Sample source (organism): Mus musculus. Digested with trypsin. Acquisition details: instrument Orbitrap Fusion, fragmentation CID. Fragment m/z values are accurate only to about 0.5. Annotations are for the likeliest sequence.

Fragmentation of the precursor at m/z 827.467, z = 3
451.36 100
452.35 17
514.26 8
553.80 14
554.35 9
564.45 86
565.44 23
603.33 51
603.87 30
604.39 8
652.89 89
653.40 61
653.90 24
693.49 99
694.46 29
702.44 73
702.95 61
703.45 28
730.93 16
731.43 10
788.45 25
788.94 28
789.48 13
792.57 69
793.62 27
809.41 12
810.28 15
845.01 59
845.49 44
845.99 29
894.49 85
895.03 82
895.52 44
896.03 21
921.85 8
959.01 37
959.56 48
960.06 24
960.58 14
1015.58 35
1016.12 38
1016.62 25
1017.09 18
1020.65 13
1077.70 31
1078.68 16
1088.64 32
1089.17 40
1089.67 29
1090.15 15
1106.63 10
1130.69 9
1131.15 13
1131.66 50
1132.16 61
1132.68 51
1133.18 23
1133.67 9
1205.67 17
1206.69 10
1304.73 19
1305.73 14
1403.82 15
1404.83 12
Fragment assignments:
| m/z | ion |
|---|---|
| 451.36 | y1 |
| 693.49 | y3 |
| 652.89 | b9 2+ |
| 564.45 | y2 |
| 894.49 | b14 2+ |
| 702.44 | b10 2+ |
| 792.57 | y4 |
| 845.01 | b13 2+ |
| 603.33 | b8 2+ |
| 959.01 | b15 2+ or y15 2+ |
| 1015.58 | b16 2+ |
| 1077.70 | y7 |
| 694.46 | y3 M+1 |
| 793.62 | y4 M+1 |
| 788.45 | b12 2+ |
| 565.44 | y2 M+1 |
| 1304.73 | b9 |
| 1205.67 | b8 |
| 452.35 | y1 M+1 |
| 1078.68 | y7 M+1 |
| 730.93 | b11 2+ |
| 1403.82 | b10 |
| 1305.73 | b9 M+1 |
| 1020.65 | y6 |
| 1404.83 | b10 M+1 |
| 1206.69 | b8 M+1 |
| 1106.63 | b7 |
Peptide call: [+304.2054]-MQVNAEEVVVGDLVEIK[+304.2054] (99%)
PTMs: an iTRAQ 8-plex tag on the N-terminus and an iTRAQ 8-plex tag on K17; Elemental formula: C95[13C]14H186N26[15N]2O34S; Matched intensity: 51%; Bond coverage: 10 of 16; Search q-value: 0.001; Source protein: Sodium/potassium-transporting ATPase subunit alpha-3 (Atp1a3, Q6PIC6); Residues: 168-184; Species: Mus musculus; Stretches of unproven order: M1-E7